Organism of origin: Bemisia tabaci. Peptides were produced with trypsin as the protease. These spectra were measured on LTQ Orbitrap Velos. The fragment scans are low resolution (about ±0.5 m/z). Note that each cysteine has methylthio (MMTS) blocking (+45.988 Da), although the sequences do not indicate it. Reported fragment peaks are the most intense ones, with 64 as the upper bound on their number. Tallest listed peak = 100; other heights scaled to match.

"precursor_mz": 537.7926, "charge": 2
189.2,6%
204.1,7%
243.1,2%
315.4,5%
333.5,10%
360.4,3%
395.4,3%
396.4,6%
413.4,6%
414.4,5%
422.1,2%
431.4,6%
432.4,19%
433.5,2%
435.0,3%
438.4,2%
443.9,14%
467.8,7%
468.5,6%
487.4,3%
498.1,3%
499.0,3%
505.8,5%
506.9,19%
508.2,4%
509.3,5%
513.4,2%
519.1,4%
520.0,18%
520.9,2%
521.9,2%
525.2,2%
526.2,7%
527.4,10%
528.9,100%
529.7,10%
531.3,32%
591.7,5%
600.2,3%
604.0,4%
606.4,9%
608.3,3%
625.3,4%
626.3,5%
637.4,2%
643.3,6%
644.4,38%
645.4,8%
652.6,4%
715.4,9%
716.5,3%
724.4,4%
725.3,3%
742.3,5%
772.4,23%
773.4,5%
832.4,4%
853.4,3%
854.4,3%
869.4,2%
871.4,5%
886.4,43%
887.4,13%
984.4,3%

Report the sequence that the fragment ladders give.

From precursor m/z 537.7926 and charge 2+, the neutral mass comes to 1073.571 Da.

Series: y; read from: C-terminus; start: water plus a proton (19.018):
y2 204.1: +185.1 = a mass that would fit A + N, or G + K/Q
y4 432.4: +228.3 = a mass that would fit D + L/I, or E + V, or M + P, or N + N
y5 531.3: +98.9 = V
y6 644.4: +113.1 = L/I
y7 715.4: +71.0 = A
y8 772.4: +57.0 = G
y9 886.4: +114.0 = N
Last y ion to MH+: 188.2 = a mass that would fit G + M, or S + T

Reading from the N-terminal end, the b series starts at a proton (1.007):
b2 189.2: +188.2 = a mass that would fit G + M, or S + T
b 643.3: +454.1 = a gap, left open
b 742.3: +99.0 = V
b 871.4: +129.1 = E
Last b -> MH+ - H2O (whole peptide): 185.2 = a mass that would fit A + N, or G + K/Q

That gives [gap 188.2]NGALVVE[gap 185.1]; these steps do not settle the rest. Leu and Ile weigh the same, so both are written L.

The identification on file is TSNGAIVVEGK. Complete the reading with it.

TS accounts for the 188.2 gap (calc. 188.080).
GK accounts for the 185.1 gap (calc. 185.116).
The whole peptide comes to 1073.572 Da, against 1073.571 measured.

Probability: 0.99
What each peak is: 189.2 b2+; 204.1 y2+; 432.4 y4+; 433.5 y4+ M+1; 443.9 y9++; 513.4 y5-H2O+; 526.2 b6-H2O+; 528.9 precursor-H2O++; 531.3 y5+; 625.3 b7-H2O+; 626.3 b7-NH3+; 643.3 b7+; 644.4 y6+; 645.4 y6+ M+1; 715.4 y7+; 716.5 y7+ M+1; 724.4 b8-H2O+; 742.3 b8+; 772.4 y8+; 773.4 y8+ M+1; 853.4 b9-H2O+; 854.4 b9-NH3+; 871.4 b9+; 886.4 y9+; 887.4 y9+ M+1